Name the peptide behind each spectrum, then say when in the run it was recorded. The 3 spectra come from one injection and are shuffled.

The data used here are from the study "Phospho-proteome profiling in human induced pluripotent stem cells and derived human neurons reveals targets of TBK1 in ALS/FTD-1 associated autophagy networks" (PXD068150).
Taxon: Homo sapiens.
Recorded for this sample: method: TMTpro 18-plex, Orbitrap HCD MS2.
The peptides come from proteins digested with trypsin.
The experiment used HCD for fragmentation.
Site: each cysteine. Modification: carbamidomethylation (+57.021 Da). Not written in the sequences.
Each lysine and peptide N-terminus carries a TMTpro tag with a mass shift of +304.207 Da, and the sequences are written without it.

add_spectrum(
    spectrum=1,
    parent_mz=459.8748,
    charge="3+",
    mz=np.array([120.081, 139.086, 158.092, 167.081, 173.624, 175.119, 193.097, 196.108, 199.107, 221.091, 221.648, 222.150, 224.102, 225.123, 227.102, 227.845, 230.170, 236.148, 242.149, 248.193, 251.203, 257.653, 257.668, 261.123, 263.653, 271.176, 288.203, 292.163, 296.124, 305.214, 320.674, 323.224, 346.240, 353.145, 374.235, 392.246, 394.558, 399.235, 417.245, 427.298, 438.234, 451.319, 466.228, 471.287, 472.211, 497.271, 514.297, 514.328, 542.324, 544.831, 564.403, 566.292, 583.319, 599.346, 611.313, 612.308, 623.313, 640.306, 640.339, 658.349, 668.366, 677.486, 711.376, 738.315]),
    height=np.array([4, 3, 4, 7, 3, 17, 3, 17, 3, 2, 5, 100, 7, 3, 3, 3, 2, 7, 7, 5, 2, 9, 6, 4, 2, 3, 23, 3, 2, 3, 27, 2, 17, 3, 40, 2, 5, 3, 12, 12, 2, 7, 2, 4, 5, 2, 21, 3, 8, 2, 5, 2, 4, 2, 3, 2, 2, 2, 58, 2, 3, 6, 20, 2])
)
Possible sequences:
  S(ph)PAGS(ph)PELR [99%]
Annotation: y6-98 640.339, y6-98^2 320.674, y2 288.203, y4 514.297, y7-98 711.376, y1 175.119, y3 417.245, y4^2 257.653, b3-98 542.324, b1 472.211, b2-98 471.287, y1-17 158.092, y5-98 583.319, intact tag 305.214, int(PE) 227.102, y3-18 399.235, y2-17 271.176, y5-98^2 292.163, int(PE-28) 199.107, y4-17 497.271, y6 738.315, b4-98 599.346, a3 612.308, b3 640.306
Eluted at 123.8 min

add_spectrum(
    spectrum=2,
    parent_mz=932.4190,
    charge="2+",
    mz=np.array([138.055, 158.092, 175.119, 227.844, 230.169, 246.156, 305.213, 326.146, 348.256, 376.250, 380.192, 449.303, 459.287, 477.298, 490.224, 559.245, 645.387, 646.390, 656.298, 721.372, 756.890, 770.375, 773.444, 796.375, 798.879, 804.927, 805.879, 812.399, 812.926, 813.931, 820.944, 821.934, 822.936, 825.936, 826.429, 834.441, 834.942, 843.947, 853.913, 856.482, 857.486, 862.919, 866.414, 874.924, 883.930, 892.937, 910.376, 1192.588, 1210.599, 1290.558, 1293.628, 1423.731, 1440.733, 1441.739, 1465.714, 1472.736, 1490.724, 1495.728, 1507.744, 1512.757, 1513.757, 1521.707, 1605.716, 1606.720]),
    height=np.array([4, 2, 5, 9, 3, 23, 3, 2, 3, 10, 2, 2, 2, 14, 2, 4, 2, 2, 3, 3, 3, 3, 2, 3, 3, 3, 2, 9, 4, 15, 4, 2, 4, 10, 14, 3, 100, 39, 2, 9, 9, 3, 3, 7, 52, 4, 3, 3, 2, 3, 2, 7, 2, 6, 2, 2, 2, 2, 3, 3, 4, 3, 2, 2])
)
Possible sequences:
  ATPAQT(ph)PRS(ph)EDAR [99%]
Annotation: y2 246.156, b2 477.298, b1 376.250, b6-98 iso1 857.486, b6-98 856.482, y7-98 812.399, y1 175.119, y5-98 559.245, y7 910.376, a1 348.256, b12-98^2 796.375, intact tag 305.213, b2-18 459.287, b5 773.444, b4 645.387, a2 449.303, y4 490.224, y1-17 158.092
Eluted at 87.4 min

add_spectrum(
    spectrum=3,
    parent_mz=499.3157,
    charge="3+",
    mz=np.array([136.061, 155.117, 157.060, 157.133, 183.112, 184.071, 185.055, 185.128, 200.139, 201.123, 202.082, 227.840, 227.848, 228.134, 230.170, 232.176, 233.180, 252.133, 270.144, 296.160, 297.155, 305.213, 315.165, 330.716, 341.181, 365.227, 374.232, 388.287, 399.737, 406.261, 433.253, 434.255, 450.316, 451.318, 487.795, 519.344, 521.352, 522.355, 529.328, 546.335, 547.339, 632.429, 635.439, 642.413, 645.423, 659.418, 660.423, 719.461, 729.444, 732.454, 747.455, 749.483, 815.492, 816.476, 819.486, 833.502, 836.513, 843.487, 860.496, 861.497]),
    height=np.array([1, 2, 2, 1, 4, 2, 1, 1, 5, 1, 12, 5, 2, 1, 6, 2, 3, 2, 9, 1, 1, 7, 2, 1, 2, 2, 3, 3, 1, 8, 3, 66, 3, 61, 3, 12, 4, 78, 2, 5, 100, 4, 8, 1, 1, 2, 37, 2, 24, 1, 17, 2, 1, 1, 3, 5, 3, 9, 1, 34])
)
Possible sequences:
  EIISNLAK [99%]
Annotation: b2 547.339, y2 522.355, b1 434.255, y1 451.318, b3 660.423, b5 861.497, b4-18 729.444, b4 747.455, int(SN) 202.082, a2 519.344, b5-18 843.487, a1 406.261, y3 635.439, intact tag 305.213, a5 833.502, int(NL-28) 200.139, a3 632.429, int(IS-18) 183.112, y5-17 819.486, y5 836.513, b2-18 529.328, int(ISN) 315.165, y4 749.483, a4 719.461, int(SN-18) 184.071, y4-17 732.454, int(LA) 185.128, b3-18 642.413, int(LA-28) 157.133, int(IS) 201.123, int(NL) 228.134, int(ISN-18) 297.155
Eluted at 150.0 min